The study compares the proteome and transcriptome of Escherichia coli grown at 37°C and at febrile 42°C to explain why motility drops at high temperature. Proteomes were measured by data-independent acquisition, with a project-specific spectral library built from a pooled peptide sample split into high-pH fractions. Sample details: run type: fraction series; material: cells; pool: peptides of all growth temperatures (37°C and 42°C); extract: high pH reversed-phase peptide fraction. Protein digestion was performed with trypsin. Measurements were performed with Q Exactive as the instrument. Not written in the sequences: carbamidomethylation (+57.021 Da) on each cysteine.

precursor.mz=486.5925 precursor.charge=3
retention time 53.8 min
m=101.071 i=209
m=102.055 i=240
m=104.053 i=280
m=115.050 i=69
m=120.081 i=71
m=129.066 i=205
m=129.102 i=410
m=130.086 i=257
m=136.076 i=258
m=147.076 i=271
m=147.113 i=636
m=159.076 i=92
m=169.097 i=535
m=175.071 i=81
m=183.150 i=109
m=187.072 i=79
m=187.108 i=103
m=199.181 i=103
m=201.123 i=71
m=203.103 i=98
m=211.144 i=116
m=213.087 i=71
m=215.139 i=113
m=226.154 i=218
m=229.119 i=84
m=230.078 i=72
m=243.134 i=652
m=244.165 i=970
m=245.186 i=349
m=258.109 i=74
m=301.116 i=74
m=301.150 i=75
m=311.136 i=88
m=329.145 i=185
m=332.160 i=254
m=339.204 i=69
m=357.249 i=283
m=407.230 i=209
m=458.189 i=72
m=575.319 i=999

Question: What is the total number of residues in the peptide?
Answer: The peptide has 14 residues.

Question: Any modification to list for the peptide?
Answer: No, none.

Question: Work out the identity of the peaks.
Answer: 147.11 is y1 +K; 244.17 is y2 +P; 407.23 is y3 +Y; 575.32 is y5 +PA; 115.05 is b2 +GG; 230.08 is b3 +D; 329.15 is b4 +V; 458.19 is b5 +E; 129.10 is y1-H2O; 130.09 is y1-NH3; 226.15 is y2-H2O; 311.14 is b4-H2O; 301.15 is a4; 169.10 is internal PA; 183.15 is internal LP-CO; 201.12 is internal VE-CO; 211.14 is internal LP; 229.12 is internal VE; 258.11 is internal EQ; 332.16 is internal PAY; 101.07 is imm Q; 102.06 is imm E; 136.08 is imm Y

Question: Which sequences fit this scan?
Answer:
1) GGDVEQALLPAYPK [secure]

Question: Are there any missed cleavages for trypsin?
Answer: No site was missed.

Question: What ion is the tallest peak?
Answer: That's y5 at m/z 575.319, in other words the last 5 residues (PAYPK), charge 1+.

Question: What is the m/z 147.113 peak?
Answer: Peak m/z 147.113 -> y1: the last residue (K), charge 1+.

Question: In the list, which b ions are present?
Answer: b2, b3, b4 and b5.